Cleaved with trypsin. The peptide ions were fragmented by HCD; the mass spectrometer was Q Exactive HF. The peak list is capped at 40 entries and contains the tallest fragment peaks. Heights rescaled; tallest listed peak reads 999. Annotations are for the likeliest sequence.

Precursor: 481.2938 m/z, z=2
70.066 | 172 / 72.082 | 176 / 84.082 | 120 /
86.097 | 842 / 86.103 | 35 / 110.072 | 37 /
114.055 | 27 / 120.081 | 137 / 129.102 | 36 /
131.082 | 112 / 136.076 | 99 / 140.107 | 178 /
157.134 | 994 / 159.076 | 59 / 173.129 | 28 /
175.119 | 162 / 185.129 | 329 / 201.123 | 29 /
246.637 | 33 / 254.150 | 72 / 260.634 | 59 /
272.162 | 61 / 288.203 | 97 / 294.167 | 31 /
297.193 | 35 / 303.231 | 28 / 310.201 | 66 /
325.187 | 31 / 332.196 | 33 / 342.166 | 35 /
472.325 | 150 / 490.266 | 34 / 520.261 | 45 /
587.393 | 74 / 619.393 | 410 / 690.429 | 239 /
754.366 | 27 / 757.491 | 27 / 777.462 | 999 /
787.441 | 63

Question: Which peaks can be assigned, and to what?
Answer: [(175.119, "y1 +R"), (288.203, "y2 +L"), (472.325, "y3 +K(+56.03)"), (619.393, "y4 +F"), (310.201, "y4++"), (690.429, "y5 +A"), (777.462, "y6 +S"), (185.129, "b2 +AL"), (272.162, "b3 +S"), (490.266, "b5 +AF"), (254.150, "b3-H2O"), (325.187, "b4-H2O"), (157.134, "a2"), (131.082, "internal SA-CO"), (159.076, "internal SA"), (173.129, "internal LS-CO"), (201.123, "internal LS"), (332.196, "internal FK(+56.03)"), (86.097, "imm. L/I"), (120.081, "imm. F")]

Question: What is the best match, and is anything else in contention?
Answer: ALSAFK(+56.03)LR
Probability correct: 0.90
Close rivals: none found

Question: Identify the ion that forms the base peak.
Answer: m/z 777.462 is identified as y6, representing the last 6 residues (SAFKLR), charge 1+.

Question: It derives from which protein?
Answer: DNA polymerase epsilon subunit 2 (POLE2, P56282), residues 10 to 17.

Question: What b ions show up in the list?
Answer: b2, b3 and b5.